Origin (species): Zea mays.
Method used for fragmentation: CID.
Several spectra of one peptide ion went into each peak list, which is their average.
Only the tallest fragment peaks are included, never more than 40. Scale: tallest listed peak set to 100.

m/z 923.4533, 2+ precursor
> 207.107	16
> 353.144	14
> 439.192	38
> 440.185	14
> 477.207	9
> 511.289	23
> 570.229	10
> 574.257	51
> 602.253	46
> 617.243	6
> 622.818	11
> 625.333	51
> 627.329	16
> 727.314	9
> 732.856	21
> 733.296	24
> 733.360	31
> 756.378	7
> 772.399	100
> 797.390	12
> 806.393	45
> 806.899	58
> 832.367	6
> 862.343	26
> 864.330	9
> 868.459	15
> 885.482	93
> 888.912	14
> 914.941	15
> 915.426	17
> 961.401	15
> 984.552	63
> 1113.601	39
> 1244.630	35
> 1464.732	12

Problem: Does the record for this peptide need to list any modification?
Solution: Modifications to report: none.

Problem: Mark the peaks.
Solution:
511.29: y4
625.33: y5
772.40: y6
885.48: y7
984.55: y8
1113.60: y9
1244.63: y10
622.82: y10^2
732.86: y12^2
806.39: y13^2
439.19: b4
602.25: b5
733.30: b6
961.40: b8
868.46: y7-NH3
797.39: y13-H2O^2
207.11: a2
574.26: a5
733.36: y12^2 13C
806.90: y13^2 13C

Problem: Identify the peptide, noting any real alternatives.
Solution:
* AYFGYMEVLFNNHIK - 99%

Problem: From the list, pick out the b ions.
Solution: b4, b5, b6 and b8.

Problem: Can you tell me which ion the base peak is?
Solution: m/z 772.399 represents y6, namely the last 6 residues (FNNHIK), charge 1+.

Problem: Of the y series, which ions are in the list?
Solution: y4, y5, y6, y7, y8, y9, y10, y12 and y13.